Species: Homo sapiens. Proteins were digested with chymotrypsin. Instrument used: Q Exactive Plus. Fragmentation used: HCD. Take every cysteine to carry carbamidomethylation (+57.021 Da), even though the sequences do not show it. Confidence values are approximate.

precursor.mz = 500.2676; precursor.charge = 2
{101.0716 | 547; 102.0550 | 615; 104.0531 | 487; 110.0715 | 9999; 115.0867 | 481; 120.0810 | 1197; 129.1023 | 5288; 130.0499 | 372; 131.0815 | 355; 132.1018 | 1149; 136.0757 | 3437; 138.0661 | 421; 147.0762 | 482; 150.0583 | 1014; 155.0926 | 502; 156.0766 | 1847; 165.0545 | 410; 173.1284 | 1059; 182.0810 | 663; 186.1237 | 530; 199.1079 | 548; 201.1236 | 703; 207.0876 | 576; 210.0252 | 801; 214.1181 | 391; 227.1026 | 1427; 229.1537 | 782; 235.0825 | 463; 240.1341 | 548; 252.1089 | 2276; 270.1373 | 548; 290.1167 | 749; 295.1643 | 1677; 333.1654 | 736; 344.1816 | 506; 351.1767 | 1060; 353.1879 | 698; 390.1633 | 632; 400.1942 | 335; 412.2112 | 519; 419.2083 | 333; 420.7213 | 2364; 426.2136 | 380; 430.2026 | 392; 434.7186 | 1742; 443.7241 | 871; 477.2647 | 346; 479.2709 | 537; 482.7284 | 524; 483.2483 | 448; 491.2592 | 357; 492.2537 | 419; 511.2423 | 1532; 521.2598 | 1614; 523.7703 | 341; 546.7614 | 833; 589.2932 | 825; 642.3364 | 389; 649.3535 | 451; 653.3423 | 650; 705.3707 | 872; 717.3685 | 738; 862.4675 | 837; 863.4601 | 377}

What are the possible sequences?
1. HNVKPEYL (0.99)

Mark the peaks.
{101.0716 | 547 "none"; 102.0550 | 615 "Imm-E"; 104.0531 | 487 "none"; 110.0715 | 9999 "Imm-H"; 115.0867 | 481 "none"; 120.0810 | 1197 "none"; 129.1023 | 5288 "none"; 130.0499 | 372 "none"; 131.0815 | 355 "none"; 132.1018 | 1149 "y1"; 136.0757 | 3437 "Imm-Y"; 138.0661 | 421 "none"; 147.0762 | 482 "none"; 150.0583 | 1014 "none"; 155.0926 | 502 "none"; 156.0766 | 1847 "none"; 165.0545 | 410 "none"; 173.1284 | 1059 "none"; 182.0810 | 663 "none"; 186.1237 | 530 "internal NV-CO"; 199.1079 | 548 "internal PE-CO"; 201.1236 | 703 "none"; 207.0876 | 576 "none"; 210.0252 | 801 "none"; 214.1181 | 391 "internal NV"; 227.1026 | 1427 "internal PE"; 229.1537 | 782 "none"; 235.0825 | 463 "b2-NH3"; 240.1341 | 548 "none"; 252.1089 | 2276 "b2"; 270.1373 | 548 "none"; 290.1167 | 749 "none"; 295.1643 | 1677 "y2"; 333.1654 | 736 "b3-H2O"; 344.1816 | 506 "b6-H2O++"; 351.1767 | 1060 "b3"; 353.1879 | 698 "b6++"; 390.1633 | 632 "internal PEY"; 400.1942 | 335 "none"; 412.2112 | 519 "none"; 419.2083 | 333 "none"; 420.7213 | 2364 "none"; 426.2136 | 380 "none"; 430.2026 | 392 "none"; 434.7186 | 1742 "b7++"; 443.7241 | 871 "none"; 477.2647 | 346 "none"; 479.2709 | 537 "b4"; 482.7284 | 524 "none"; 483.2483 | 448 "none"; 491.2592 | 357 "parent-H2O++"; 492.2537 | 419 "none"; 511.2423 | 1532 "none"; 521.2598 | 1614 "y4"; 523.7703 | 341 "none"; 546.7614 | 833 "none"; 589.2932 | 825 "none"; 642.3364 | 389 "none"; 649.3535 | 451 "y5"; 653.3423 | 650 "none"; 705.3707 | 872 "b6"; 717.3685 | 738 "none"; 862.4675 | 837 "y7"; 863.4601 | 377 "none"}

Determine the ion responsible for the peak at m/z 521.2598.
m/z 521.2598 is y4: the last 4 residues (PEYL), charge 1+.

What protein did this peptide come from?
Protein NipSnap homolog 1 (NIPSNAP1, Q9BPW8), residues 77 to 84.

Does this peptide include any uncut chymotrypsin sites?
Missed sites: 1, after Y7.

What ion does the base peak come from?
m/z 110.0715 represents Imm-H, namely the immonium ion of histidine.